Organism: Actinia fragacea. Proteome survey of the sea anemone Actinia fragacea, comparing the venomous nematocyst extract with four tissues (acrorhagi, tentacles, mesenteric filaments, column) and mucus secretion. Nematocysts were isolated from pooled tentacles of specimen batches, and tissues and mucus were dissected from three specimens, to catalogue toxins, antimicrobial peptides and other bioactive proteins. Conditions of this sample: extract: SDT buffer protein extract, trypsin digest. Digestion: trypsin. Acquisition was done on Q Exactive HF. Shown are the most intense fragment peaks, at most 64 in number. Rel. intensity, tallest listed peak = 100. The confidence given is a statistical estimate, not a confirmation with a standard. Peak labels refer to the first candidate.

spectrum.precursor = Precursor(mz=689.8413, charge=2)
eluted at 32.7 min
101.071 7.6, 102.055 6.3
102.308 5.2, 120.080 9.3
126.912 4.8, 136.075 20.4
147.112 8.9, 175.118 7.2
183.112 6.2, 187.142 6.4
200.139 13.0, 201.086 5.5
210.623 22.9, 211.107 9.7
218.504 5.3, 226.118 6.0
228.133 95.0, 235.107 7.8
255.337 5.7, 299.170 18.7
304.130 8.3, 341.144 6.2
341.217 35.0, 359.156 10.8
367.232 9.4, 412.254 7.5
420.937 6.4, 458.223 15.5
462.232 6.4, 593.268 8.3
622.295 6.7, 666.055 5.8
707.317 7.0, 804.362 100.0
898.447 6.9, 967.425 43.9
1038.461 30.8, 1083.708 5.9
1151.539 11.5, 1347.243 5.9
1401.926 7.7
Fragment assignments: 147.112 [y_1], 593.268 [y_5], 707.317 [y_6], 804.362 [y_7], 967.425 [y_8], 1038.461 [y_9], 1151.539 [y_10], 228.133 [b_2], 341.217 [b_3], 412.254 [b_4], 211.107 [b_2-17], 200.139 [a_2], 235.107 [int(AY)], 299.170 [int(NIA)], 462.232 [int(NIAY)], 101.071 [Q immonium], 136.075 [Y immonium]
Candidate: LNIAYPNTGC(+57.02)QK (confidence 99%)
Molecular formula: C59H95N17O19S
Intensity explained: 70%
Backbone bonds with an ion: 7 of 11
Neutral mass: 1377.668 Da